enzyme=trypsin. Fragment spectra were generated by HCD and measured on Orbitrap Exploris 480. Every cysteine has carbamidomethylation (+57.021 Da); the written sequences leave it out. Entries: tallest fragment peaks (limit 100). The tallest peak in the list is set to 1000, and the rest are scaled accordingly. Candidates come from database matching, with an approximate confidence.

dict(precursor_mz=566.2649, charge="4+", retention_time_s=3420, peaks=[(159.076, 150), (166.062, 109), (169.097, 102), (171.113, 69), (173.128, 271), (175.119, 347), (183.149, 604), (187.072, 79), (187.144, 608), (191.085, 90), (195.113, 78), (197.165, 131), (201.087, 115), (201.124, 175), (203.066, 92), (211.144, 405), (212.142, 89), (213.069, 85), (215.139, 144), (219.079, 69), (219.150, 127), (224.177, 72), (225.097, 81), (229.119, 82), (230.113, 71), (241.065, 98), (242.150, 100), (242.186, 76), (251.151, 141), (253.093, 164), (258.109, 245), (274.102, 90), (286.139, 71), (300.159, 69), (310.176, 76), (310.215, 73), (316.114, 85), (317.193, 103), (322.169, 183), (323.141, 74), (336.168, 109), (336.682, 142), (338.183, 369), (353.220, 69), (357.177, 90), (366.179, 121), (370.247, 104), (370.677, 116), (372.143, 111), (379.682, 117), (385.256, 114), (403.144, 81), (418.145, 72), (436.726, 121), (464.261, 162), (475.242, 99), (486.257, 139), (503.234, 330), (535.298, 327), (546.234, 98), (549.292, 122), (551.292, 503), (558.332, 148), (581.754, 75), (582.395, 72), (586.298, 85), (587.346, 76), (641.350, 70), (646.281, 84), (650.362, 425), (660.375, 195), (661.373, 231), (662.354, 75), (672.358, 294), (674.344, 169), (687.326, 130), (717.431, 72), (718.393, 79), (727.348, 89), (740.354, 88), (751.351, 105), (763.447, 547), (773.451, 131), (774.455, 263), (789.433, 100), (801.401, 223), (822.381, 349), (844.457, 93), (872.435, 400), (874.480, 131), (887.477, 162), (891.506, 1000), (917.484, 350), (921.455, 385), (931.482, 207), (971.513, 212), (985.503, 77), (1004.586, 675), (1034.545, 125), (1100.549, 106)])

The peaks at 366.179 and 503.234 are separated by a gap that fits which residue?
Gap: 137.055 | Match: histidine (H) | Residue mass: 137.059

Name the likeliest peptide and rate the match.
LHDHPASMSDAEVAEHAFAAR
Chance of being right: 99%
Could also be: none found

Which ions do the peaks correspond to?
175.12 = y1; 251.15 = b2; 274.10 = internal-SDA; 316.11 = internal-DAE; 317.19 = y3; 336.17 = b6^2; 336.68 = y6^2; 338.18 = a3; 366.18 = b3; 370.68 = b7-H2O^2; 379.68 = b7^2; 403.14 = internal-SDAE; 436.73 = y8^2; 464.26 = y4; 475.24 = a4; 486.26 = y9^2; 503.23 = b4; 535.30 = y5; 546.23 = b10^2; 581.75 = b11^2; 586.30 = y11^2; 646.28 = b12^2; 672.36 = y6; 687.33 = y13^2; 740.35 = b7-H2O; 801.40 = y7; 872.44 = y8; 971.51 = y9; 1100.55 = y10
Another precursor seems to contribute: KLQLVGVGYR (2+), giving 242.19 = b2; 370.25 = b3; 551.29 = y5; 582.40 = b5; 650.36 = y6; 763.45 = y7; 891.51 = y8; 1004.59 = y9